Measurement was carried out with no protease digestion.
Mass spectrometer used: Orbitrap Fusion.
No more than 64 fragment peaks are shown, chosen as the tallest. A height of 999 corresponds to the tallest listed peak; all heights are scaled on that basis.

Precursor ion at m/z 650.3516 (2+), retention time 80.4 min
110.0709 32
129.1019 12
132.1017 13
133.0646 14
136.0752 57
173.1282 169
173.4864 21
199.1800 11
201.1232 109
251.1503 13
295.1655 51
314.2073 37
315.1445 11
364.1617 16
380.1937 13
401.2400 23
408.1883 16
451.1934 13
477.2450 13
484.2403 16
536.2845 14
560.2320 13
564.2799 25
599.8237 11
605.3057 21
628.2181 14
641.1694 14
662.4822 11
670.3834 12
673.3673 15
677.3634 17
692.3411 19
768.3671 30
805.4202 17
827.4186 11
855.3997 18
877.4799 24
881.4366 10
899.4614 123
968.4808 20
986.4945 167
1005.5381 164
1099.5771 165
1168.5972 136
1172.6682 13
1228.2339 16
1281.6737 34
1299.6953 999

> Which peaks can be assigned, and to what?
1299.70 is prec | 173.13 is a2 | 986.49 is y8 | 1099.58 is y9 | 1005.54 is b9 | 1168.60 is b10 | 899.46 is y7 | 201.12 is b2 | 136.08 is imm. Y | 295.17 is y2 | 314.21 is b3 | 110.07 is imm. H | 768.37 is PEHLQY internal | 877.48 is b8 | 401.24 is b4 | 605.31 is PEHLQ internal | 968.48 is y8-H2O | 364.16 is PEH internal | 673.37 is y5 | 477.25 is PEHL internal | 451.19 is SPEH internal | 132.10 is y1 | 251.15 is HL internal | 380.19 is EHL internal

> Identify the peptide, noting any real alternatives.
SLLSPEHLQYL (confidence 99%)

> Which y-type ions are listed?
y1, y2, y5, y7, y8 and y9.

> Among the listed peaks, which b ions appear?
b2, b3, b4, b8, b9 and b10.

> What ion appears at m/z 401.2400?
The signal at m/z 401.2400 is annotated b4: the first 4 residues (SLLS), charge 1+.